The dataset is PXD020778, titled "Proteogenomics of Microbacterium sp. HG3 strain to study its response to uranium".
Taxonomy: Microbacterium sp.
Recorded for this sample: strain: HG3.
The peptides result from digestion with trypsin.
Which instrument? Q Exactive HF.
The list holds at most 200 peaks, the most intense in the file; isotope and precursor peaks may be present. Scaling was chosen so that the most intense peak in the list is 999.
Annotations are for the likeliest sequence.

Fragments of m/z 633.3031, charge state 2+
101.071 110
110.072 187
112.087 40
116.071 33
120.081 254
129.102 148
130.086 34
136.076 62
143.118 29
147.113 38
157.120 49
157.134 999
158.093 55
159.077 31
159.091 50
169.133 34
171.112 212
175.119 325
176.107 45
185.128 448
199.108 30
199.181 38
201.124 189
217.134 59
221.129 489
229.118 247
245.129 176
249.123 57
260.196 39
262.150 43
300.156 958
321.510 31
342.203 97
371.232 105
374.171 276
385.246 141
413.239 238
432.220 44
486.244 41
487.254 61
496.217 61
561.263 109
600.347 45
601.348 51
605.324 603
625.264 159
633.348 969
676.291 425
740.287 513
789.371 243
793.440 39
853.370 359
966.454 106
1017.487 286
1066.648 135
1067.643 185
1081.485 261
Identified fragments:
175.12 → y1+ +R
262.15 → y2+ +S
496.22 → y4+ +SM(+15.99)
625.26 → y5+ +E
740.29 → y6+ +D
853.37 → y7+ +I
966.45 → y8+ +L
1081.49 → y9+ +D
185.13 → b2+ +AI
300.16 → b3+ +D
413.24 → b4+ +L
158.09 → y1-NH3+
432.22 → y4-CH4SO+
561.26 → y5-CH4SO+
676.29 → y6-CH4SO+
789.37 → y7-CH4SO+
1017.49 → y9-CH4SO+
157.13 → a2+
385.25 → a4+
201.12 → internal ID-CO
229.12 → internal ID
342.20 → internal IDL
112.09 → Imm-R-NH3
Candidate: AIDLIDESM(+15.99)SR (near certain)
PTMs: oxidation on M9; Chemical formula: C51H88N14O21S; Theoretical neutral mass: 1264.5969 Da; Intensity explained: 57%; Bonds covered: 8 of 10; Neutral mass: 1264.592 Da; Order taken from the database: A1-I2, S8-M9